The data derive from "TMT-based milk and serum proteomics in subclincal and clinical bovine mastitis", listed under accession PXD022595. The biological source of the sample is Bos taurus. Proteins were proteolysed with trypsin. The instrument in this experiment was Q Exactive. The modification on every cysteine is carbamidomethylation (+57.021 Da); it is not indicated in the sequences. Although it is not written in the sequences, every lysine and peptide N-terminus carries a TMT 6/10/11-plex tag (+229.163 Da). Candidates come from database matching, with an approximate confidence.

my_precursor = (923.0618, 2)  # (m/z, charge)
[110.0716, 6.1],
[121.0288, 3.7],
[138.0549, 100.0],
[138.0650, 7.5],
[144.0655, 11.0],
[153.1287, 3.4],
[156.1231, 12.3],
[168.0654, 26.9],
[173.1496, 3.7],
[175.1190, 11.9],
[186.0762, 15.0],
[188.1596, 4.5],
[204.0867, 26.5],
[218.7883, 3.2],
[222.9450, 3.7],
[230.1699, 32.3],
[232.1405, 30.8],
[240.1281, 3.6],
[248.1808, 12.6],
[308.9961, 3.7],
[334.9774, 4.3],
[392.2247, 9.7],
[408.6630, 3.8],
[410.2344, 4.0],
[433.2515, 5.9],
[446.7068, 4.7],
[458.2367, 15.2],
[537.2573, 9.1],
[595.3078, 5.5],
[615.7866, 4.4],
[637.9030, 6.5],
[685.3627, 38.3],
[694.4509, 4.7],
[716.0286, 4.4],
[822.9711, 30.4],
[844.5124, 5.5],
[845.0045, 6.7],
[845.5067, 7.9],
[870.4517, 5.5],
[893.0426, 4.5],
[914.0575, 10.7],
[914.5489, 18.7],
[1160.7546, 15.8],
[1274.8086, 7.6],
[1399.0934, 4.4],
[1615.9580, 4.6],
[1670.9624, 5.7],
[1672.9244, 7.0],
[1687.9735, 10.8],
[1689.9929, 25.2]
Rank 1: TKKDNIPEGR (confidence 98%)
Mods: only the fixed ones | Molecular formula: C72[13C]12H144N19[15N]3O23 | Theoretical neutral mass: 1844.1088 Da | Backbone bonds with an ion: 5 of 9 | Source protein: Complement C3 (C3, Q2UVX4) | Species: Bos taurus
Identified fragments: 175.1190 [y_1]; 230.1699 [whole tag]; 232.1405 [y_2]; 458.2367 [y_4]; 637.9030 [b_5 2+]; 685.3627 [y_6]; 694.4509 [b_6 2+]; 914.0575 [parent-H2O 2+]; 914.5489 [parent-NH3 2+]; 1160.7546 [b_4]; 1274.8086 [b_5]